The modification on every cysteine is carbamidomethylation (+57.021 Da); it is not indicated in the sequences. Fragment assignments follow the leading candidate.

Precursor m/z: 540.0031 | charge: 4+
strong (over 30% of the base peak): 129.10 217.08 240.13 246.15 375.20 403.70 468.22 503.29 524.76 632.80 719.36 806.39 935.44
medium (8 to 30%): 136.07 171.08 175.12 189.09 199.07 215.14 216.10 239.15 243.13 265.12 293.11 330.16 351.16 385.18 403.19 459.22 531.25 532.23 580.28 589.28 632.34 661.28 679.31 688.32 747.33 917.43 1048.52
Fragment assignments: 175.12 (y1), 246.15 (y2), 375.20 (y3), 503.29 (y4), 632.34 (y5), 719.36 (y6), 806.39 (y7), 403.70 (y7 2+), 935.44 (y8), 468.22 (y8 2+), 1048.52 (y9), 524.76 (y9 2+), 589.28 (y10 2+), 632.80 (y11 2+), 917.43 (y8-H2O), 459.22 (y8-H2O 2+), 580.28 (y10-H2O 2+), 688.32 (y12-NH3 2+), 239.15 (b2-H2O), 240.13 (b2-NH3), 403.19 (b3-NH3), 531.25 (b4-H2O), 532.23 (b4-NH3), 661.28 (b5-NH3), 747.33 (b6-H2O), 189.09 (int(ES-CO)), 199.07 (int(ES-H2O)), 215.14 (int(EL-CO)), 216.10 (int(SQ)), 217.08 (int(ES)), 243.13 (int(EL)), 265.12 (int(YE-CO)), 293.11 (int(YE)), 330.16 (int(SEL)), 136.07 (imm Y)
Ranking:
#1 QKYEESQSELESSQ(+0.98)KEAR 99%
Mods: deamidation on Q14
Theoretical neutral mass: 2155.9869 Da
Bond coverage: 11 of 17
Observed mass: 2155.983 Da

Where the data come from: The sample was obtained from Homo sapiens. Sample details: clinical group: histologically normal; time: fetal; material: heart; extract: basic reversed-phase peptide fractionation; method: basic reversed-phase fractionation, LTQ Orbitrap Elite; fraction: 19. The proteins were cleaved with trypsin. Ions fragmented via HCD.